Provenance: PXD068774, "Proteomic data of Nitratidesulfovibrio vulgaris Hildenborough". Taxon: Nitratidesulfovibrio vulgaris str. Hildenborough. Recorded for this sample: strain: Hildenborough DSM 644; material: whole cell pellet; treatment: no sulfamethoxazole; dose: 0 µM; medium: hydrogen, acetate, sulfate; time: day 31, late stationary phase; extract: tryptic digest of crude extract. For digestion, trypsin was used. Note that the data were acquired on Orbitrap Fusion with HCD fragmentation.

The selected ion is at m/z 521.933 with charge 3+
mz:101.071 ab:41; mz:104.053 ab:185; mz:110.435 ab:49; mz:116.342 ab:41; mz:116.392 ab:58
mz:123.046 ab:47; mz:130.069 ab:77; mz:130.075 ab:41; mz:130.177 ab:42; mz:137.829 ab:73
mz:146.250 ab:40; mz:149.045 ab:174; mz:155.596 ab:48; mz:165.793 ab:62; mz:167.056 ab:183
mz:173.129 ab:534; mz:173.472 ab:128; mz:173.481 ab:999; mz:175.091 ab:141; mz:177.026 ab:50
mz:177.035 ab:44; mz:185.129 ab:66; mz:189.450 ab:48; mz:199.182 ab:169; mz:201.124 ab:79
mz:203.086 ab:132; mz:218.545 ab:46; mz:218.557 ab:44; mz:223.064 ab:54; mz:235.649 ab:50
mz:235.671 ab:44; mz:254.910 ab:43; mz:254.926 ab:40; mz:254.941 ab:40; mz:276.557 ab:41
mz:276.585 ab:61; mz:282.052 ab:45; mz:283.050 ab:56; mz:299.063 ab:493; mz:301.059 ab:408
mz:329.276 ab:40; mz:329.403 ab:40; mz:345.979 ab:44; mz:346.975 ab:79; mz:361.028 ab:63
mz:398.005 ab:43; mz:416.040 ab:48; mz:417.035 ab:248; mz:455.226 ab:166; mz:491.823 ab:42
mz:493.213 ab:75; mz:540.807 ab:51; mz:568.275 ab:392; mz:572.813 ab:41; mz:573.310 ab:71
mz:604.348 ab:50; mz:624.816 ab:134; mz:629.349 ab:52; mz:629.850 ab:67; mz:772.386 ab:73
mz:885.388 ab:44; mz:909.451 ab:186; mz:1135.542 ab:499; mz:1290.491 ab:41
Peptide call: MAIIPEHLRPEEE - 90%
PTMs: none | Molecular formula: C68H110N18O22S | Calculated monoisotopic mass: 1562.7763 Da | Intensity explained: 25% | Backbone bonds with an ion: 5 of 12 | Organism: Nitratidesulfovibrio vulgaris | Observed mass: 1562.777 Da | Order not fixed by the main ion series: M1-A2, P5-E6, L8-E13
Peaks accounted for: imm(M) at 104.053, a2 at 175.091, b2 at 203.086, y7(2+) at 455.226, y9(2+) at 568.275, y10(2+) at 624.816, y6 at 772.386, y7 at 909.451, y9 at 1135.542